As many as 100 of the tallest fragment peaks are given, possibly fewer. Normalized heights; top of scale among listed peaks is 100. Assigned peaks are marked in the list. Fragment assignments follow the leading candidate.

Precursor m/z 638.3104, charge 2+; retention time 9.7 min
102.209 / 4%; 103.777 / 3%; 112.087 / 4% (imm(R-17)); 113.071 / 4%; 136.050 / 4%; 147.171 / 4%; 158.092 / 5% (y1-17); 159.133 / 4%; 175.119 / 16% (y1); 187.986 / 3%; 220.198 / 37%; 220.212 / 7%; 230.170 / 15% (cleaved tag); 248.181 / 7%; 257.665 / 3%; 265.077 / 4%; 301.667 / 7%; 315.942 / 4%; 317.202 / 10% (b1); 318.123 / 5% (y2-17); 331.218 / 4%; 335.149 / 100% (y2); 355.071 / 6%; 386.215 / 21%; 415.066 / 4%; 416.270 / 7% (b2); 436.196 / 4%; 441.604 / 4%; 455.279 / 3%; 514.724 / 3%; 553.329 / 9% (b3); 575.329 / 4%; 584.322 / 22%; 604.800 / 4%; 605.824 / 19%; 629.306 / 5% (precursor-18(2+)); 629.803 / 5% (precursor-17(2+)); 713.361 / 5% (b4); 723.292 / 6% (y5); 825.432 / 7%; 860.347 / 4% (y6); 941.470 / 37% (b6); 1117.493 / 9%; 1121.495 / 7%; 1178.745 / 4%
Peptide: [+229.1629]-SVHC[+57.0215]IDC[+57.0215]R (confidence 99%)
Calculated mass: 1274.6063 Da
Bonds covered: 6 of 7
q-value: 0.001
Residues whose order the peaks leave open: I5-D6

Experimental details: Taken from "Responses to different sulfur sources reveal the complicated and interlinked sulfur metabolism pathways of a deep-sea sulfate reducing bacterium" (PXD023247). Sample: Oceanidesulfovibrio marinus. Sample details: run type: fraction series; strain: CS1; material: cells. The digesting enzyme was trypsin. Acquisition details: instrument Q Exactive Plus, fragmentation HCD.